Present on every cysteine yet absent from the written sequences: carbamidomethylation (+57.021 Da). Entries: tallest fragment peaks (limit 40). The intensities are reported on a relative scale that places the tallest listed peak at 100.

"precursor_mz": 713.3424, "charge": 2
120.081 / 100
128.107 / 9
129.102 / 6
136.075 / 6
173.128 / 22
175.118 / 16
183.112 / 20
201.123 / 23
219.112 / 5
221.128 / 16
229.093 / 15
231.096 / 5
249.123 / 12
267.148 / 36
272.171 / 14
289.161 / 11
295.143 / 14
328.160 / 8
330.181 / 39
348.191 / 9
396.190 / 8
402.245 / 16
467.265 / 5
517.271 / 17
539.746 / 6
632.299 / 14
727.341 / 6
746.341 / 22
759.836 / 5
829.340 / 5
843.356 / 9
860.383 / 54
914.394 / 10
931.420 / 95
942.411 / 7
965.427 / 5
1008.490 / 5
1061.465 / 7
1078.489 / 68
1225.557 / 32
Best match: VTFFANNDDINR, almost certain, 99%
Modified residues: none; Molecular formula: C62H92N18O21; Monoisotopic mass: 1424.6684 Da; Mass error: +1.3 ppm; Share of listed intensity explained: 89%; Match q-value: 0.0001; Source protein: Glycosyltransferase (AXG93_2145s1990, A0A176VYL1); Protein positions: 44-55; Species: Marchantia polymorpha; Stretches of unproven order: V1-T2
Peaks accounted for: 120.08 [imm. F] | 931.42 [y8] | 1078.49 [y9] | 860.38 [y7] | 330.18 [b3-H2O] | 267.15 [internal-FF-CO] | 1225.56 [y10] | 201.12 [b2] | 746.34 [y6] | 173.13 [a2] | 183.11 [b2-H2O] | 517.27 [y4] | 402.25 [y3] | 221.13 [internal-TF-CO] | 175.12 [y1] | 229.09 [internal-NN] | 632.30 [y5] | 295.14 [internal-FF] | 249.12 [internal-TF] | 289.16 [y2] | 914.39 [y8-NH3] | 348.19 [b3] | 843.36 [y7-NH3] | 396.19 [internal-TFF] | 1061.47 [y9-NH3] | 539.75 [y9(2+)] | 219.11 [internal-FA]

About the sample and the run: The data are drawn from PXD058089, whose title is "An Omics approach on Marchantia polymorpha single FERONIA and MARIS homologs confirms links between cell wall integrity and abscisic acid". Species: Marchantia polymorpha. Sample conditions: run type: fraction series; material: thallus with rhizoids; pooled conditions: Tak-1, Tak-2, Mpfer-1, Mpmri-1; extract: strong cation exchange fractionation; fraction: SCX fraction 5. Proteolysis was carried out with trypsin. Instrument: Q Exactive Plus, HCD.